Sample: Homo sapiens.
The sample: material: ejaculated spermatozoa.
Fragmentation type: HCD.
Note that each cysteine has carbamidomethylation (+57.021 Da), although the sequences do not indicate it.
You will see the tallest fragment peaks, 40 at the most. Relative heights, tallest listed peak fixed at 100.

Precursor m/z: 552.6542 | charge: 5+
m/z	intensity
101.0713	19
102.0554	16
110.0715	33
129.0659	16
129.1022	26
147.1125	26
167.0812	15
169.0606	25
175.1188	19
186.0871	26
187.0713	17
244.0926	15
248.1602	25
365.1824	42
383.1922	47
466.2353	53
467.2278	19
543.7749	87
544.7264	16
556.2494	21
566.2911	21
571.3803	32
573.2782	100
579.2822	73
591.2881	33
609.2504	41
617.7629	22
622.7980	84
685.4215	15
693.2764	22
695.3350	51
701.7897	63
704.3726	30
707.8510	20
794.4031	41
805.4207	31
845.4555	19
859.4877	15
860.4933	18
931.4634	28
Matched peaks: 175.1188 is y1 +R, 467.2278 is y3 +YE, 566.2911 is y4 +V, 695.3350 is y5 +E, 794.4031 is y6 +V, 931.4634 is y7 +H, 466.2353 is y7(2+), 579.2822 is y9(2+) +PE, 622.7980 is y10(2+) +S, 707.8510 is y12(2+) +GL, 186.0871 is b2 +GQ, 544.7264 is b10(2+), 609.2504 is b11(2+) +E, 701.7897 is b13(2+) +QG, 169.0606 is b2-NH3, 693.2764 is b13-NH3(2+), 101.0713 is imm Q, 102.0554 is imm E, 110.0715 is imm H
Best hit: GQEQGHHGQEEQGLSPEHVEVYER (99%)
Modified residues: none
Molecular formula: C115H171N37O43
Calculated monoisotopic mass: 2758.2331 Da
From protein: Protamine-2 (PRM2, P04554)
Position in protein: 23-46
Species: Homo sapiens
Neutral mass: 2758.235 Da
Stretches of unproven order: G1-Q2, E3-E10, P16-E17, Y22-E23